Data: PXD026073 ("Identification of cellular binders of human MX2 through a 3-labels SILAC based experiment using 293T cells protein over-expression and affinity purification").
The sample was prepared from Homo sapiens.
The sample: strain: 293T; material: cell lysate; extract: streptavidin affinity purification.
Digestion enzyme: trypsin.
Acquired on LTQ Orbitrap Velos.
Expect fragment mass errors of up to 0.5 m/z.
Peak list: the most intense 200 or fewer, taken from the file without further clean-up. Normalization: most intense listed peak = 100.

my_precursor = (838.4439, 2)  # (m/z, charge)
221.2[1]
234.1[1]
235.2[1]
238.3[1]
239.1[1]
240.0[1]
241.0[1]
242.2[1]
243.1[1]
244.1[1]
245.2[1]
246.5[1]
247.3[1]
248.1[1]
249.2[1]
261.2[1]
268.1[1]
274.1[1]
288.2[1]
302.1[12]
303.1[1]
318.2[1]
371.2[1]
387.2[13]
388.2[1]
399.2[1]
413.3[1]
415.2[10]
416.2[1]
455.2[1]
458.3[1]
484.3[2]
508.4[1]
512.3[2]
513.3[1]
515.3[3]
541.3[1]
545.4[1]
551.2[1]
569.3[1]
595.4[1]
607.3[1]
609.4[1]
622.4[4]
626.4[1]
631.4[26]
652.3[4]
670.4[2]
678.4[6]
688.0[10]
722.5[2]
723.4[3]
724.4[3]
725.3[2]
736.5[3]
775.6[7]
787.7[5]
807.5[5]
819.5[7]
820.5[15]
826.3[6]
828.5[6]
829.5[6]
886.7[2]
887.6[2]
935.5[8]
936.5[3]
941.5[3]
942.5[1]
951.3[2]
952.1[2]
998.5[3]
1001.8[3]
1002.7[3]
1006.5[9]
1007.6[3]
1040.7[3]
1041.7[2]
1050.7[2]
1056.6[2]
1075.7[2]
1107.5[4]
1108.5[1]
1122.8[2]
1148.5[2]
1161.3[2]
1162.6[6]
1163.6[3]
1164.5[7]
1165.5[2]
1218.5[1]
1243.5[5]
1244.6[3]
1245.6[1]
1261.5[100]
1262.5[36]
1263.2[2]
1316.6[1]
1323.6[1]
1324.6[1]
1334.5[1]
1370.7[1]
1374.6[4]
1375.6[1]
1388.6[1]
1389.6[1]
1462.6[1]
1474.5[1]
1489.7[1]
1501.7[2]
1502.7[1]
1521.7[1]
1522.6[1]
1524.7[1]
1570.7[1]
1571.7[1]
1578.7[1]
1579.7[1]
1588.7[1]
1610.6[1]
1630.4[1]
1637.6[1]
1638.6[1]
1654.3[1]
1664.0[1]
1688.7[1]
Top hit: PGFLPGTAQEYGGIIR [99%]
Modified residues: none; Chemical formula: C77H118N20O22; Precursor error: +0.2 ppm; From protein: Propionyl-CoA carboxylase beta chain, mitochondrial (PCCB, P05166); Protein's organism: Homo sapiens; Neutral mass: 1674.873 Da; Peptide ends: one end was not made by the enzyme
Marked peaks: b3 302.1 | a4 387.2 | b4 415.2 | b4+i 416.2 | b5 512.3 | b5+i 513.3 | y5 515.3 | y12-H2O^2 622.4 | y12^2 631.4 | b7-H2O 652.3 | y6 678.4 | y13^2 688.0 | b8-H2O 723.4 | y7 807.5 | precursor-H2O^2 829.5 | y8 935.5 | y8+i 936.5 | b10 998.5 | y9 1006.5 | y9+i 1007.6 | y10 1107.5 | y10+i 1108.5 | y11 1164.5 | y11+i 1165.5 | y12-H2O 1243.5 | y12 1261.5 | y12+i 1262.5 | y13 1374.6 | y13+i 1375.6